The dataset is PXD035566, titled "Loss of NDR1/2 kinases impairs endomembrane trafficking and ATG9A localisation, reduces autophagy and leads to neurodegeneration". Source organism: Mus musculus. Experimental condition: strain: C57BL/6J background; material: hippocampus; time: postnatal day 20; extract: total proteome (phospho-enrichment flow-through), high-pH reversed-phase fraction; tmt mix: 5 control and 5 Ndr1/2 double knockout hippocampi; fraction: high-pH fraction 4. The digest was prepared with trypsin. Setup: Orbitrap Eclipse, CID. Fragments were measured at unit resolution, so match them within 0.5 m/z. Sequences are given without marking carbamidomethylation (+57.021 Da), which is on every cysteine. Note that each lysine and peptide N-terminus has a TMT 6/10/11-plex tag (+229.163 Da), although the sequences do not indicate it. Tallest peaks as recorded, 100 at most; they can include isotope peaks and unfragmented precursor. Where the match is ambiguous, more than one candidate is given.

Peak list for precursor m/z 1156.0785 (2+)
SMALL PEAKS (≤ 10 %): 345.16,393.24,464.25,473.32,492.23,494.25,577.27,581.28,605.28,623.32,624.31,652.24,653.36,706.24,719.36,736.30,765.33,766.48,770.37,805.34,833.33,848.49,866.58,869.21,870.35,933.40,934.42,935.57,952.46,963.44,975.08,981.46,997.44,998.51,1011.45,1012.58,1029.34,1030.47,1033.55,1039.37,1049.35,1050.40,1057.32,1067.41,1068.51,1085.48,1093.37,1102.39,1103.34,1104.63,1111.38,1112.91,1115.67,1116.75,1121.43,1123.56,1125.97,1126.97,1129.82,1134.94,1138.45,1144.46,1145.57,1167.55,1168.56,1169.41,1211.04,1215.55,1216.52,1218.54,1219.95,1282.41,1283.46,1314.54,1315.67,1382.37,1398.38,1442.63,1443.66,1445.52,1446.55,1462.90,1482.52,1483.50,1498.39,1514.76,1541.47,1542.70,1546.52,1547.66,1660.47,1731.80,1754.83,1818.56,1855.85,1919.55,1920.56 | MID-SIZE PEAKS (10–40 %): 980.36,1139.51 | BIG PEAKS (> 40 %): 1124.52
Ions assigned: 765.33 (b5); 866.58 (b6 +T); 1144.46 (b8 +YD); 605.28 (y5-H2O); 980.36 (y8-NH3); 766.48 (b5 isotope); 981.46 (y8-NH3 isotope); 1145.57 (b8 isotope)
Peptide call: YTSALTYDAVQVM[Oxidation]TEAFR
Confidence: 90%
Runners-up: none
Modifications: oxidation on M13
Bond coverage: 3 of 17
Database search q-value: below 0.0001
From protein: Glutamate receptor 2 (Gria2, P23819)
Protein positions: 295-312
Species: Mus musculus
Neutral mass: 2310.142 Da
Order not fixed by the main ion series: Y1-L5, Y7-D8, A9-R18